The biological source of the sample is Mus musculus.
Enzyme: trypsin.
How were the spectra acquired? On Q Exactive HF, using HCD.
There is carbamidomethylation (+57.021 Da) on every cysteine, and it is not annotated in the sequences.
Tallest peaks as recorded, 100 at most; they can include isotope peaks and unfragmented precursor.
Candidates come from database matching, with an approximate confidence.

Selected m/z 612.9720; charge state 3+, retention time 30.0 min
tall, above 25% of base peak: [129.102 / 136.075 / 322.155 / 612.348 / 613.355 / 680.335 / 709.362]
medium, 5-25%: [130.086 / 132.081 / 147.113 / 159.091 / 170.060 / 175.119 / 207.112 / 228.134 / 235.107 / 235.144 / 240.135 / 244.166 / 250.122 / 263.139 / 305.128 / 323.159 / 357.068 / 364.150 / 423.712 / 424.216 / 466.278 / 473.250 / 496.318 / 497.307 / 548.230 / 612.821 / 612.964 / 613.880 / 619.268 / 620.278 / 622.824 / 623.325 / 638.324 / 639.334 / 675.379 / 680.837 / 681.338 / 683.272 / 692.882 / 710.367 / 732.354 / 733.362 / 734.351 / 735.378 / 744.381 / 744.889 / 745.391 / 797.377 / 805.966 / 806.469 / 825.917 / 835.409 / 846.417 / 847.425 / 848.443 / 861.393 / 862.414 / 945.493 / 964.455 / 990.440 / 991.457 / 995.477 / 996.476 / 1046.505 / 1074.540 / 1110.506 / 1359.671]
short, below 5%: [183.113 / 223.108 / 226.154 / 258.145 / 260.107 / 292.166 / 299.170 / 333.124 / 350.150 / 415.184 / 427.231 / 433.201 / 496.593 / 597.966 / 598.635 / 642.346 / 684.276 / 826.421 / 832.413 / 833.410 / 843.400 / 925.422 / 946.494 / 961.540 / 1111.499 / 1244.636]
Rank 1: WYKDGIEVHAGDKYR (0.99)
Calculated mass: 1835.8955 Da | Precursor mass error: -0.7 ppm | Explained intensity: 37% | Source protein: Titin (Ttn, A2ASS6) | Location: 2213-2227 | Organism: Mus musculus
Matched peaks: 136.075 imm Y, 709.362 y6, 680.335 y12^2+, 322.155 a2, 680.837 y12^2+ isotope, 846.417 y7, 638.324 y5, 159.091 imm W, 744.381 y13^2+, 466.278 y3, 175.119 y1, 622.824 y11^2+, 423.712 y7^2+, 847.425 y7 isotope, 1074.540 y9, 744.889 y13^2+ isotope, 623.325 y11^2+ isotope, 681.338 y12^2+ 2nd isotope, 710.367 y6 isotope, 945.493 y8, 735.378 y13-H2O^2+, 473.250 y8^2+, 745.391 y13^2+ 2nd isotope, 825.917 y14^2+, 424.216 y7^2+ isotope, 323.159 a2 isotope, 1359.671 y12, 826.421 y14^2+ isotope, 1244.636 y11, 350.150 b2, 496.593 y13^3+, 946.494 y8 isotope, 415.184 DGIE internal